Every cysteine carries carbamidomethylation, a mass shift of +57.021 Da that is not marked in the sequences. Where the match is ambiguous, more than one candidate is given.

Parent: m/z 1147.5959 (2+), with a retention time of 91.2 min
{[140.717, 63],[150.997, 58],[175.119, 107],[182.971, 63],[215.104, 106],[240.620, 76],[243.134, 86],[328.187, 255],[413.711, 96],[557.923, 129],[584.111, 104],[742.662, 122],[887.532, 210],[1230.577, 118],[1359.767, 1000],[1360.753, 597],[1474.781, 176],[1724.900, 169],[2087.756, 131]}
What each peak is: {"y1": 175.119, "y8": 887.532, "y12": 1359.767, "y13": 1474.781, "y15": 1724.900, "b2": 215.104, "b3": 328.187, "internal-LE": 243.134}
First choice: VDLLESYDPEFVSTQVALLR, 90%
Modified residues: none
Elemental formula: C104H164N24O34
Mass error: -3.0 ppm
Backbone bonds with an ion: 7 of 19
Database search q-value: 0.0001
Protein match: Pentafunctional AROM polypeptide (MMYC01_210504, A0A175VQK6)
Protein positions: 1080-1099
Organism: Madurella mycetomatis
Residues the ladder does not order: V1-D2, L4-E5, S6-Y7, P9-V12, S13-L19

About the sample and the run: The sample originates from Madurella mycetomatis. Mycelia grown 7 days in iron-deplete medium, ground in liquid nitrogen, SDS lysis, FASP tryptic digest; 250 ng peptides on Dionex RSLCnano with Q Exactive, 2 h 13 min gradient, Top15 DDA; Proteome Discoverer search. Experimental condition: strain: MM55; material: mycelia; treatment: iron limitation; time: 7 days; medium: iron-deplete yeast nitrogen base with glucose and glutamine, pH 6.5; extract: SDS lysate, FASP tryptic digest. Digestion of the proteins employed trypsin. Note that the data were acquired on Q Exactive with HCD fragmentation.